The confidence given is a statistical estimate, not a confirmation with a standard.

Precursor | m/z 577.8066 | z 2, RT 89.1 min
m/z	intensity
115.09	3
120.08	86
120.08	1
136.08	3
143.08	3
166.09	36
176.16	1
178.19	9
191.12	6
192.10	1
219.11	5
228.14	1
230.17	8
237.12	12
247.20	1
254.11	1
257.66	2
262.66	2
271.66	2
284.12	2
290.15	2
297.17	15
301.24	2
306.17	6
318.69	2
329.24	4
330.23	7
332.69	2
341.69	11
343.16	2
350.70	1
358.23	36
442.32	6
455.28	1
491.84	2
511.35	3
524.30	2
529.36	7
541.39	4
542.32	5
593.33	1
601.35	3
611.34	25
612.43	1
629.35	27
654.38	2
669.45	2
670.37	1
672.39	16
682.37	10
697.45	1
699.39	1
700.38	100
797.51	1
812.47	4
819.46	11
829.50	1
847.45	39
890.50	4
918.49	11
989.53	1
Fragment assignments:
- b5, 700.38
- immonium F, 120.08
- b6, 847.45
- y1, 166.09
- b1, 358.23
- b4, 629.35
- b4-H2O, 611.34
- a5, 672.39
- y2, 237.12
- a6, 819.46
- b7, 918.49
- b5-H2O, 682.37
- whole tag, 230.17
- a1, 330.23
- b3, 542.32
- y2-H2O, 219.11
- a7, 890.50
- a4, 601.35
- int(AA-CO), 115.09
- int(AA), 143.08
- b3-H2O, 524.30
- y3-H2O, 290.15
- int(PSSA), 343.16
- b2, 455.28
- b8, 989.53
Call: (+229.16)-QPSSAFAAF
Probability: 99%
Lower-ranked matches: nothing close
Precursor error: +1.4 ppm; Explained intensity: 80%; Bonds covered: 8 of 8; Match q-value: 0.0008; Neutral mass: 1153.599 Da; Peptide ends: one end was not made by the enzyme; Order taken from the database: none

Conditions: The sample under study is from Homo sapiens. Proteins were cut into peptides with trypsin. MS2 spectra: HCD, acquired on Q Exactive.